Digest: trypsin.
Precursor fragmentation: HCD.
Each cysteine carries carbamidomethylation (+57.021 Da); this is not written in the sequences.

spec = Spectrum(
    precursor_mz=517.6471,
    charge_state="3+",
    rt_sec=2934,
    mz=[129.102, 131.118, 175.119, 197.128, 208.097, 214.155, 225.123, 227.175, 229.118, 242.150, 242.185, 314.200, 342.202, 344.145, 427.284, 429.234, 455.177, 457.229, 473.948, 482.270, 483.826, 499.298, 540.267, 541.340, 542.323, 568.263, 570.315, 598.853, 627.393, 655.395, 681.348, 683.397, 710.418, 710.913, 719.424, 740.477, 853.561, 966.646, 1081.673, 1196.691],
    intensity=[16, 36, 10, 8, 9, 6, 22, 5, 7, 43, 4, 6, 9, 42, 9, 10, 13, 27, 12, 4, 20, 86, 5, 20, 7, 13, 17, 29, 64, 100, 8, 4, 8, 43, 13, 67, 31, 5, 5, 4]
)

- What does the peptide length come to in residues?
  Length: 13 residues.

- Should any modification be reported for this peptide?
  Yes, the following: deamidation on N4.

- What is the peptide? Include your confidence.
  LQLN[Deamidated]DLLIKPVQR (prob. 99%)

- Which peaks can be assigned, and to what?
  y_1 (175.12) | y_4 (499.30) | y_5 (627.39) | y_5²⁺ (314.20) | y_6 (740.48) | y_7 (853.56) | y_7²⁺ (427.28) | y_8 (966.65) | y_8²⁺ (483.83) | y_9 (1081.67) | y_9²⁺ (541.34) | y_10 (1196.69) | y_10²⁺ (598.85) | y_11²⁺ (655.40) | y_12²⁺ (719.42) | b_2 (242.15) | y_4-NH3 (482.27) | y_12-H2O²⁺ (710.42) | y_12-NH3²⁺ (710.91) | b_2-NH3 (225.12) | b_5-NH3 (568.26) | b_6-NH3 (681.35) | a_2 (214.16) | int(PV) (197.13) | int(LL) (227.18) | int(LN[Deamidated]) (229.12) | int(IK) (242.19) | int(DLL) (342.20) | int(LN[Deamidated]D) (344.15) | int(LN[Deamidated]DL) (457.23)

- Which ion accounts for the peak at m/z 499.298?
  Peak at m/z 499.298, assigned y_4: the last 4 residues (PVQR), charge 1+.

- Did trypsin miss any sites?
  No, none.